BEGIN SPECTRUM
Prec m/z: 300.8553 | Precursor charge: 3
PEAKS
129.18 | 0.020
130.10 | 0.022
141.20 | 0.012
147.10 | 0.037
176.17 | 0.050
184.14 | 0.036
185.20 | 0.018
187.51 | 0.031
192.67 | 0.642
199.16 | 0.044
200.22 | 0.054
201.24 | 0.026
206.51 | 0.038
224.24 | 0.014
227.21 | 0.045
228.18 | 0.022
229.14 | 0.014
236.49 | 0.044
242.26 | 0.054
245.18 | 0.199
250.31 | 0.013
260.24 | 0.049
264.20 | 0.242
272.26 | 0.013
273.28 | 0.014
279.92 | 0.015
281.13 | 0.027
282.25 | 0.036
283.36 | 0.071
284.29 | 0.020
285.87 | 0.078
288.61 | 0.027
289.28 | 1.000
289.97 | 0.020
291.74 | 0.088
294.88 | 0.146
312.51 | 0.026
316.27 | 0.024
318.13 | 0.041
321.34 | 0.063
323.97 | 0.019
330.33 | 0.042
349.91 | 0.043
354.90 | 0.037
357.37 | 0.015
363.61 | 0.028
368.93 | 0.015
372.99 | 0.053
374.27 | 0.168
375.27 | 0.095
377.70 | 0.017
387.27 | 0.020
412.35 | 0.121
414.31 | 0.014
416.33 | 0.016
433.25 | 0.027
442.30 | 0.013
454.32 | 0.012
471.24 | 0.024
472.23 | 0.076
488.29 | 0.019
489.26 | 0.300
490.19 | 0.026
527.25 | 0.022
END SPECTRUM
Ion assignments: 147.10 y1, 260.24 y2, 294.88 y5^2
Candidates, best first: {"LQASQLLK": 0.70, "KDIGINIK": 0.10}
Another sequence also explains some of the peaks.
Neutral mass: 899.544 Da

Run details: Sample from Magallana gigas. Sample details: material: gill mitochondria; extract: phosphoprotein-enriched mitochondrial proteins. Digestion: trypsin. Fragment tolerance: 0.5 m/z.